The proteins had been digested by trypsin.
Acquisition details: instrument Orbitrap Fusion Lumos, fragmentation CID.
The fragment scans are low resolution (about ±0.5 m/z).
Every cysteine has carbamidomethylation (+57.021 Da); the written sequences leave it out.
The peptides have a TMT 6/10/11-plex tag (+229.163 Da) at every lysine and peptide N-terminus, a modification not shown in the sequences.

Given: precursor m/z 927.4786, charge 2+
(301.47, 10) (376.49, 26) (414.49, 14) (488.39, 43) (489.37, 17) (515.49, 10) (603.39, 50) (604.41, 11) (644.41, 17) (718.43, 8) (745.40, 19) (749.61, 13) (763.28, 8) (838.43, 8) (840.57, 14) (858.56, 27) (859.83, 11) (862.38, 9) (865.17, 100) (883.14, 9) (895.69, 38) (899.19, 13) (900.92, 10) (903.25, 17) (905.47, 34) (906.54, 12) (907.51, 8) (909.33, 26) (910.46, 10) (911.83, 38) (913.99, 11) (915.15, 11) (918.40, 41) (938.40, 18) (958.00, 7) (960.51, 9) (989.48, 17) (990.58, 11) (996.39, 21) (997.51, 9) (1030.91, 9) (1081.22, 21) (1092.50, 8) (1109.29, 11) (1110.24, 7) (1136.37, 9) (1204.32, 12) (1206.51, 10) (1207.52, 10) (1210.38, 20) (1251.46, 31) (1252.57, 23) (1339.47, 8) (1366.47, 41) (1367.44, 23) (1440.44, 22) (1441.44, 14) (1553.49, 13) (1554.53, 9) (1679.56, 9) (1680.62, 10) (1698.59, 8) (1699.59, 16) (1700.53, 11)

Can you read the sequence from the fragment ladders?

The precursor has m/z 927.4786 and charge 2+, which gives a neutral mass of 1852.943 Da.

y-ion series, C-terminus onward, starting at 19.018 (water plus a proton):
y ion 488.39: +469.37 = a gap, not read here
y ion 603.39: +115.00 = D
y ion 718.43: +115.04 = D
y ion 865.17: +146.74 = F
y ion 996.39: +131.22 = M
y ion 1109.29: +112.90 = L/I
y ion 1210.38: +101.09 = T
y ion 1339.47: +129.09 = E
y ion 1440.44: +100.97 = T
y ion 1553.49: +113.05 = L/I
From the final y ion to the whole peptide (MH+): 300.46 = A with the terminal +229.16

For the b series, read from the N-terminus and start from a proton (1.007):
b ion 515.49: +514.48 = a gap (could be E + R, or V + W, after taking off the terminal +229.16, in either order)
b ion 644.41: +128.92 = E
b ion 745.40: +100.99 = T
b ion 858.56: +113.16 = L/I
b ion 989.48: +130.92 = M
b ion 1136.37: +146.89 = F
b ion 1251.46: +115.09 = D
b ion 1366.47: +115.01 = D
MH+ - H2O - last b ion: 469.47 = a gap, not read here

That gives ALTETLMFDD[469.37 Da]; these steps do not settle the rest. L = Leu or Ile.

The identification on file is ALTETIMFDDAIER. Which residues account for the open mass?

469.37: AIER, 469.265 by calculation
The peptide's calculated mass is 1852.944 Da.

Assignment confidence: confident, 99%
Assignments: y4 488.39; y4+i 489.37; b3 515.49; y5 603.39; y5+i 604.41; b4 644.41; y6 718.43; b5 745.40; b6-H2O 840.57; b6 858.56; y7 865.17; precursor-H2O^2 918.40; b7 989.48; b7+i 990.58; y8 996.39; y8+i 997.51; y9-NH3 1092.50; y9 1109.29; y9+i 1110.24; b8 1136.37; y10 1210.38; b9 1251.46; b9+i 1252.57; y11 1339.47; b10 1366.47; b10+i 1367.44; y12 1440.44; y12+i 1441.44; y13 1553.49; y13+i 1554.53